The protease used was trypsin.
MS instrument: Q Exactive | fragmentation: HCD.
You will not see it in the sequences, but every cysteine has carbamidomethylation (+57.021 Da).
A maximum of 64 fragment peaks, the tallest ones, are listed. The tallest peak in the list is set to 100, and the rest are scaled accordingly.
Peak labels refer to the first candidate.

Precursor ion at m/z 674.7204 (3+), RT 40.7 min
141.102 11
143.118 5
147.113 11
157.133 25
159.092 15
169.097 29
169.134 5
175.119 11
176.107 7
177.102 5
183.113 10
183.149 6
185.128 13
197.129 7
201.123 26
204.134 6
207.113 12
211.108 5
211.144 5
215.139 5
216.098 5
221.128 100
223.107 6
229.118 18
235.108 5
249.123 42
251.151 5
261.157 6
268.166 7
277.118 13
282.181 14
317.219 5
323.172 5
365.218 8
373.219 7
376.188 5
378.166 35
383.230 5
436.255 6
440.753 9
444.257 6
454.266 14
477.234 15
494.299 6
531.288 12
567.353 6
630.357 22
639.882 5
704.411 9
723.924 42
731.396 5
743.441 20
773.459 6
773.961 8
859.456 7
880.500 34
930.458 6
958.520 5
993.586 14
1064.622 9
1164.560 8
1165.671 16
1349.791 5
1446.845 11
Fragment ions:
y1 +R	175.119
y3 +PT	373.219
y4 +A	444.257
y5 +S	531.288
y6 +V	630.357
y7 +I	743.441
y8 +H	880.500
y8 2+	440.753
y9 +L	993.586
y10 +A	1064.622
y11 +T	1165.671
y12 2+ +I	639.882
y13 +A	1349.791
y14 +P	1446.845
y14 2+	723.924
y15 2+ +V	773.459
b2 +TF	249.123
b3 +E	378.166
b4 +V	477.234
b9	958.520
a2	221.128
internal PA-CO	141.102
internal AI-CO	157.133
internal PA	169.097
internal VP-CO	169.134
internal AI	185.128
internal VP	197.129
internal EV-CO	201.123
internal EV-H2O	211.108
internal IT	215.139
internal EV	229.118
internal LH	251.151
internal VPA	268.166
internal FE	277.118
internal PAI	282.181
internal FEV	376.188
internal PAIT	383.230
internal PAITA	454.266
internal PAITAL	567.353
y15 2+ isotope	773.961
Assignment: TFEVVPAITALHIVSAPTR (prob. 0.99)
Molecular formula: C93H152N24O26 | Precursor error: +4.2 ppm | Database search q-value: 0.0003 | Order not shown by the fragments: T1-F2, P17-T18